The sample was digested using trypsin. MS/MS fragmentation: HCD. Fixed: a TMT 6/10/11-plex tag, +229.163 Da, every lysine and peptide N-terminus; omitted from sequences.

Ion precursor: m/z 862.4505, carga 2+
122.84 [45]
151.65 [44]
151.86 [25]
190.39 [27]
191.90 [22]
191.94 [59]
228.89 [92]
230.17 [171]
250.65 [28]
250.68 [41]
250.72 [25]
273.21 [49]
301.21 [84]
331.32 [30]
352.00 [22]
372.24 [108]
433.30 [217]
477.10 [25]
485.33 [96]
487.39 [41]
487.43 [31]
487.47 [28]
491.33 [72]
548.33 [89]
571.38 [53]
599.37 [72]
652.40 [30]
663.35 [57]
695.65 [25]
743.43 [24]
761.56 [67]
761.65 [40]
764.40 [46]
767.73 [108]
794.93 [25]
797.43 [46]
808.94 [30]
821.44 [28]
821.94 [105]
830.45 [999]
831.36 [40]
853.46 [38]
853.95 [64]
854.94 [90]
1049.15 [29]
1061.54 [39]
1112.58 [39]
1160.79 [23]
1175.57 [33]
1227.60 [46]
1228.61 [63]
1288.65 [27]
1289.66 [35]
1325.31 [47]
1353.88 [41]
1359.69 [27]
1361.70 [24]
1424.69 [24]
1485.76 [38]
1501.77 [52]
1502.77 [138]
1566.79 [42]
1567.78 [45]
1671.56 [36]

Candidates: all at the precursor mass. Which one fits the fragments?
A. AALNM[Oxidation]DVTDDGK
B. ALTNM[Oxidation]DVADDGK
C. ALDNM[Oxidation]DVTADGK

Answer A: AALNM[Oxidation]DVTDDGK. How many b and y ions does each candidate match? 9 for A, 5 for B and 3 for C.

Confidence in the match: 99%
Labelled peaks: whole tag = 230.17, a1 = 273.21, b1 = 301.21, b2 = 372.24, y2 = 433.30, b3 = 485.33, y3 = 548.33, a4 = 571.38, b4 = 599.37, y4 = 663.35, y5 = 764.40, b6-CH4SO = 797.43, p-CH4SO^2+ = 830.45, p-NH3^2+ = 853.95, b8 = 1061.54, b9-CH4SO = 1112.58, y9-CH4SO = 1175.57, b10-CH4SO = 1227.60, b10-CH4SO iso1 = 1228.61